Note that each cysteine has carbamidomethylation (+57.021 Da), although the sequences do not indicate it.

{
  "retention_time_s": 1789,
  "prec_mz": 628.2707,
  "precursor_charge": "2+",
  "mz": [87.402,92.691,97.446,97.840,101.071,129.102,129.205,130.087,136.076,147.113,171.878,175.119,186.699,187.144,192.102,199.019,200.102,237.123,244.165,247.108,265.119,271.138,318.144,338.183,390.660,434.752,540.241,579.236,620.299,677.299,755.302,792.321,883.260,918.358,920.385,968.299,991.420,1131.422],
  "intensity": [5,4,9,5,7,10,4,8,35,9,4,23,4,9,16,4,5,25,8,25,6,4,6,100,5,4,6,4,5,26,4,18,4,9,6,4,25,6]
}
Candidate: YTAQDHSDYR [almost certain]
PTMs: none | Calculated monoisotopic mass: 1254.5265 Da | Share of listed intensity explained: 71% | Bonds covered: 7 of 9 | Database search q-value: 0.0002 | Organism: Mus musculus | Observed mass: 1254.527 Da | Order not fixed by the main ion series: Y1-T2, S7-D8
Fragment assignments:
- immonium Q, 101.071
- immonium Y, 136.076
- y1, 175.119
- AQ internal, 200.102
- a2, 237.123
- b2-H2O, 247.108
- b2, 265.119
- b3-H2O, 318.144
- y2, 338.183
- y4, 540.241
- b5, 579.236
- y5, 677.299
- y6, 792.321
- b8, 918.358
- y7, 920.385
- y8, 991.420

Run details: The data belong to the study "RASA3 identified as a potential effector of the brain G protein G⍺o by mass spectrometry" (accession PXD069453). Biological source: Mus musculus. Sample conditions: material: whole brain lysate immunoprecipitate; treatment: anti-Gαo IP, GDP; dose: 100 µM nucleotide; extract: gel plug in-gel tryptic digest. The digestion used trypsin. Instrument: Q Exactive Plus, HCD.